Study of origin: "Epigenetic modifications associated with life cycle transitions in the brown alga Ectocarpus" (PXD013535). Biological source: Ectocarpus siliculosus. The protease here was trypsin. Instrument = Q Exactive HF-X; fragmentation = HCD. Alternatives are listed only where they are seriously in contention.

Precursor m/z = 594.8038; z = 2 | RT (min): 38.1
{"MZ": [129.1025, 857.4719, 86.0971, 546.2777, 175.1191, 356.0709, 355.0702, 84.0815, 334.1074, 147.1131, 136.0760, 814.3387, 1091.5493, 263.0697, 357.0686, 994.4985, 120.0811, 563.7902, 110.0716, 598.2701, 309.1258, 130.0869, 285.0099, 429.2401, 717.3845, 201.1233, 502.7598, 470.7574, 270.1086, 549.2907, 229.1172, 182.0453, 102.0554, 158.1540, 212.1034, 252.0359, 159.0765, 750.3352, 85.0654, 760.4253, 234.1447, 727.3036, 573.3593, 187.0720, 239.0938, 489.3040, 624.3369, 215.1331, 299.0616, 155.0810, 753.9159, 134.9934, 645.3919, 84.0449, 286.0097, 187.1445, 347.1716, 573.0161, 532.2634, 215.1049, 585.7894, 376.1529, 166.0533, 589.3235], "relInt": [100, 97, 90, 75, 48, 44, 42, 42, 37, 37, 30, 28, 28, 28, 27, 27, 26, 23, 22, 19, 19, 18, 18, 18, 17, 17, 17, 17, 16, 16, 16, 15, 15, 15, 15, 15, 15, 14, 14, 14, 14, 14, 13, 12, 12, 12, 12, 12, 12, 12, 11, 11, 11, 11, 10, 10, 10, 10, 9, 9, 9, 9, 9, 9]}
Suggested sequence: PPGGYGAVSVER (fair, 70%)
Observed mass: 1187.593 Da
Identified fragments: 175.1191 [y1], 589.3235 [y5], 717.3845 [y7], 994.4985 [y10], 1091.5493 [y11], 546.2777 [y11++], 84.0449 [imm E-H2O], 102.0554 [imm E], 136.0760 [imm Y]